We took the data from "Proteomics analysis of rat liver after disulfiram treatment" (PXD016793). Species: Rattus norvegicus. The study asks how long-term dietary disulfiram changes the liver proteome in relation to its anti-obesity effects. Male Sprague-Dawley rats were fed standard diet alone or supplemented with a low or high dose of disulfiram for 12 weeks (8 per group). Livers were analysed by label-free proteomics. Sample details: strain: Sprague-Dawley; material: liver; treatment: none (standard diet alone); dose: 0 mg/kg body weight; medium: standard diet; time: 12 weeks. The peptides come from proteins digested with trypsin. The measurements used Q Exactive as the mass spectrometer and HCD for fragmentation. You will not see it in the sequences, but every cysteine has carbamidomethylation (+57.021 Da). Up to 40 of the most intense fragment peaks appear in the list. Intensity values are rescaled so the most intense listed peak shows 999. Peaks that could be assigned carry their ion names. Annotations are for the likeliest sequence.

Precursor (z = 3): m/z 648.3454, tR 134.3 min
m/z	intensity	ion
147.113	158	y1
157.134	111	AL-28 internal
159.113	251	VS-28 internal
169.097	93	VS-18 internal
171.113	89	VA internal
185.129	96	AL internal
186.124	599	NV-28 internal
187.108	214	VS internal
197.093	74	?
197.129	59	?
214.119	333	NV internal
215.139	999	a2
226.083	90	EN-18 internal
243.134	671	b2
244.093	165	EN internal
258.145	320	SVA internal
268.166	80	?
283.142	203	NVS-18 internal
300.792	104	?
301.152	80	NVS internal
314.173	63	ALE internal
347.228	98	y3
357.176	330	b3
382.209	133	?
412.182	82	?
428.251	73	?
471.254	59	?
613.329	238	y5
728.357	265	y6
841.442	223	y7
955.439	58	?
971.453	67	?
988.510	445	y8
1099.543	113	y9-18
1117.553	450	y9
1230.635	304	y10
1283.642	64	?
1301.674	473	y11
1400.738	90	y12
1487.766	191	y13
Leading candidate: LENVSVALEFLDHESIK - almost certain
Theoretical neutral mass: 1942.0048 Da; Precursor mass error: +4.9 ppm; Order not shown by the fragments: L1-E2, H13-E14, S15-I16